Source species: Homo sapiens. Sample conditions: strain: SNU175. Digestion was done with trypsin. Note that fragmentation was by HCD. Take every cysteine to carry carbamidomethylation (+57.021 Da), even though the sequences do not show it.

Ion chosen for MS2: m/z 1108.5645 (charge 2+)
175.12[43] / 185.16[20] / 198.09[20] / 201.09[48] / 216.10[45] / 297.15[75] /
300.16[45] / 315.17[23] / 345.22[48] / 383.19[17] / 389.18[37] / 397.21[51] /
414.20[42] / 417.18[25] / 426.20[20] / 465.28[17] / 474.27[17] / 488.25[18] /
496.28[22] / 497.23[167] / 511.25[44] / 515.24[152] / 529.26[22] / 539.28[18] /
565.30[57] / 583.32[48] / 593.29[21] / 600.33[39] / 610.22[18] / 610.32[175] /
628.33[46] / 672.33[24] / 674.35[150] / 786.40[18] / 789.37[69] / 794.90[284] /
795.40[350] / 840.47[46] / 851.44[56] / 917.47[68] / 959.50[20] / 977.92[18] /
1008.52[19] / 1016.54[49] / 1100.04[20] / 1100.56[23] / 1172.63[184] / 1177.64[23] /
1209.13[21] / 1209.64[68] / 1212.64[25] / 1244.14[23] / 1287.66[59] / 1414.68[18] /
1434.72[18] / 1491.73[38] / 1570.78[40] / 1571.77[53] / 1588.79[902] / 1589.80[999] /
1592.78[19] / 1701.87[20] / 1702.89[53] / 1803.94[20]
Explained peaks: 175.12 y_1 | 345.22 y_3 | 474.27 y_4 | 674.35 y_6 | 789.37 y_7 | 917.47 y_8 | 1016.54 y_9 | 1172.63 y_11 | 1287.66 y_12 | 1434.72 y_13 | 1491.73 y_14 | 1588.79 y_15 | 794.90 y_15++ | 1701.87 y_16 | 851.44 y_16++ | 1008.52 y_19++ | 201.09 b_2 | 300.16 b_3 | 414.20 b_4 | 515.24 b_5 | 628.33 b_6 | 1570.78 y_15-H2O | 1571.77 y_15-NH3 | 497.23 b_5-H2O | 610.32 b_6-H2O | 600.33 a_6 | 1100.04 prec-NH3++ | 198.09 internal NT-H2O | 216.10 internal NT | 297.15 internal VNT-H2O | 315.17 internal VNT | 417.18 internal PGFD | 795.40 y_15++ isotope | 1589.80 y_15 isotope
First choice: AEVNTIPGFDGVVKDAEEAVR, probability 99%
Theoretical neutral mass: 2215.1121 Da; Backbone bonds with an ion: 16 of 20; Protein match: Propionyl-CoA carboxylase alpha chain, mitochondrial (PCCA, P05165); Location: 187-207; Neutral mass: 2215.114 Da; Order not fixed by the main ion series: A1-E2, G11-V12, A16-E17, A19-V20